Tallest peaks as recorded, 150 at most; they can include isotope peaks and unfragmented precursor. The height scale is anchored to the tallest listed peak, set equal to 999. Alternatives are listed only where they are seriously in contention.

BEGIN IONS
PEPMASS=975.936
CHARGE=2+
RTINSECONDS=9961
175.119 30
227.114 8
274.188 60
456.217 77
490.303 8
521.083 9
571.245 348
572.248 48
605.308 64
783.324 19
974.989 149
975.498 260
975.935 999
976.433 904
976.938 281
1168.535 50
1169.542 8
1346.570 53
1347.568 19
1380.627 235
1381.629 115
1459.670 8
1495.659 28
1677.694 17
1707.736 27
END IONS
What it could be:
  SRPDDPDVWYDMAEVR (fairly high)
Calculated monoisotopic mass: 1949.8578 Da
Intensity explained: 89%
Backbone bonds with an ion: 7 of 15
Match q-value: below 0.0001
Source protein: Putative beta-barrel assembly-enhancing protease (PP_1232, Q88NH7)
Species: Pseudomonas putida
Observed mass: 1949.857 Da
Residues the ladder does not order: S1-R2, P3-D4, P6-D7, V8-D11, M12-E14
Ions assigned: y1 = 175.119, y2 = 274.188, y5 = 605.308, y9 = 1168.535, y11 = 1380.627, y12 = 1495.659, y14 = 1707.736, b4 = 456.217, b5 = 571.245, b7 = 783.324, b11 = 1346.570, b14 = 1677.694, b2-NH3 = 227.114, precursor(2+) = 975.935, b5+i = 572.248, precursor(2+)+i = 976.433, precursor(2+)+2i = 976.938, y9+i = 1169.542, b11+i = 1347.568, y11+i = 1381.629

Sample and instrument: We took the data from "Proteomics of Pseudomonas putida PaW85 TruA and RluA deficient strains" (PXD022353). Biological source: Pseudomonas putida KT2440. The sample: strain: PaW85 (KT2440 isogenic); material: whole cells; genotype: truA deletion; medium: M9 glucose + casamino acids; time: mid-log phase. The protein sample was treated with trypsin for digestion. Note that the instrument was LTQ Orbitrap XL.